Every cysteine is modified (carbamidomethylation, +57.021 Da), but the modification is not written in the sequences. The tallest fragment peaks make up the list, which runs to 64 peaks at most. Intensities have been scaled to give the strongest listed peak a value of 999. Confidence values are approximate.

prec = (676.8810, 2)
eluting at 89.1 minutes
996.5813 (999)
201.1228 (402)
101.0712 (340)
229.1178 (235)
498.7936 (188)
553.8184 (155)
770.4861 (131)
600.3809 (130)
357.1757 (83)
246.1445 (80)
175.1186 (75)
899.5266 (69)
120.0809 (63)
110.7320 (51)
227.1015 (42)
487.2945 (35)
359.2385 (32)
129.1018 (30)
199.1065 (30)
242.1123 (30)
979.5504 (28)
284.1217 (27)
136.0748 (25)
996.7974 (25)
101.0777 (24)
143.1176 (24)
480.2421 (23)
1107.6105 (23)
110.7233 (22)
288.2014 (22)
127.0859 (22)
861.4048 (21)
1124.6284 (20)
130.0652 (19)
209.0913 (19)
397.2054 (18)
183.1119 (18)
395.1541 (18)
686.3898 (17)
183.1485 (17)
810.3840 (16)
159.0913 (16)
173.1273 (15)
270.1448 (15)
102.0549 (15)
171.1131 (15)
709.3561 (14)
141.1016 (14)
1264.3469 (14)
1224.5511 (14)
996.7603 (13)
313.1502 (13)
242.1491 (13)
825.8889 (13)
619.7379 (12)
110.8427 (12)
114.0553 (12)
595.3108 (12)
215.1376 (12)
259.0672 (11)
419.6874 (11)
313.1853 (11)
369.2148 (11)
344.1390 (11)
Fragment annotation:
996.5813 → y(9)
201.1228 → a(2)
101.0712 → immonium Q
229.1178 → b(2)
498.7936 → y(9)²⁺
553.8184 → y(10)-H2O²⁺
770.4861 → y(7)
600.3809 → y(5)
357.1757 → b(3)
175.1186 → y(1)
899.5266 → y(8)
227.1015 → int(PE)
487.2945 → y(4)
359.2385 → y(3)
199.1065 → int(PE-CO)
979.5504 → y(9)-NH3
284.1217 → int(PEG)
143.1176 → int(GI-CO)
1107.6105 → y(10)-NH3
288.2014 → y(2)
1124.6284 → y(10)
209.0913 → int(PE-H2O)
397.2054 → int(PEGI)
102.0549 → immonium E
171.1131 → int(GI)
242.1491 → int(LQ)
313.1853 → int(LQA)
What it could be:
  DLQPEGILQALR (99%)
PTMs: none | Monoisotopic mass: 1351.7460 Da | Bonds covered: 9 of 11 | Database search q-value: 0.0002 | Organism: Marchantia polymorpha

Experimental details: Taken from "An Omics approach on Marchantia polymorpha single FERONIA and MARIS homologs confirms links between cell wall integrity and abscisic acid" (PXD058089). The analysed material came from Marchantia polymorpha. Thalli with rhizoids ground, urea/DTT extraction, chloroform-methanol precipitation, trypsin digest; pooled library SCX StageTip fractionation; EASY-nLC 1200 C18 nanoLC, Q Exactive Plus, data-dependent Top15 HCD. Recorded for this sample: run type: fraction series; material: thallus with rhizoids; pooled conditions: Tak-1, Tak-2, Mpfer-1, Mpmri-1; extract: strong cation exchange fractionation; fraction: SCX fraction 6. The digesting enzyme was trypsin. Setup: Q Exactive Plus, HCD.